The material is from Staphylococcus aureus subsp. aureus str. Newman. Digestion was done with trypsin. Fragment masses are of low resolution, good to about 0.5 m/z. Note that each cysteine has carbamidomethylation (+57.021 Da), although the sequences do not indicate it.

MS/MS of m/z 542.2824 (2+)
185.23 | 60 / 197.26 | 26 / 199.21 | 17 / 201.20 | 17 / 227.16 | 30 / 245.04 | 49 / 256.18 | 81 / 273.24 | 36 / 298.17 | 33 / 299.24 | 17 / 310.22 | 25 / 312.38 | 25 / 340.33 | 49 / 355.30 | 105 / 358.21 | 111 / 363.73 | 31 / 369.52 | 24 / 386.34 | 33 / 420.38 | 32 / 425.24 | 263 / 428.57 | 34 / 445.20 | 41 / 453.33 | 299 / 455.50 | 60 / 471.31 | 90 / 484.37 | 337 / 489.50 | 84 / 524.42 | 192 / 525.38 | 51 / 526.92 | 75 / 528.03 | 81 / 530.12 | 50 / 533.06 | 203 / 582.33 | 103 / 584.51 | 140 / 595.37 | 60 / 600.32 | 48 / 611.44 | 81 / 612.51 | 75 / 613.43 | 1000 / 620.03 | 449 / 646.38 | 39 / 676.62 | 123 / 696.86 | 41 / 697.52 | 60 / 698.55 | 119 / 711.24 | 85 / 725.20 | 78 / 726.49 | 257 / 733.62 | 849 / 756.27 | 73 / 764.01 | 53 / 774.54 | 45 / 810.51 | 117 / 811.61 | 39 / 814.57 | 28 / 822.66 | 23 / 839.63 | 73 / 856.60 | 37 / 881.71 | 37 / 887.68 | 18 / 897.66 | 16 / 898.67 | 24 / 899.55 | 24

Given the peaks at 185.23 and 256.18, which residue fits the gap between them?
The spacing comes out at 70.95. That corresponds to alanine (A), residue mass 71.04.

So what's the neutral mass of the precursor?
1082.550 Da, which is the difference m/z − 1.00728 multiplied by 2.

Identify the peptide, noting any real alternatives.
EDLIEEVAR(+10.01) - 99%

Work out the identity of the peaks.
613.43 y5 | 484.37 y4 | 453.33 b4-H2O | 726.49 y6 | 810.51 b7-H2O | 358.21 b3 | 355.30 y3 | 582.33 b5-H2O | 471.31 b4 | 256.18 y2 | 839.63 y7 | 595.37 y5-H2O | 185.23 y1 | 245.04 b2 | 340.33 b3-H2O | 600.32 b5 | 811.61 b7-H2O M+1 | 420.38 y7^2 | 363.73 y6^2 | 227.16 b2-H2O

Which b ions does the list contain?
b2, b3, b4 and b5.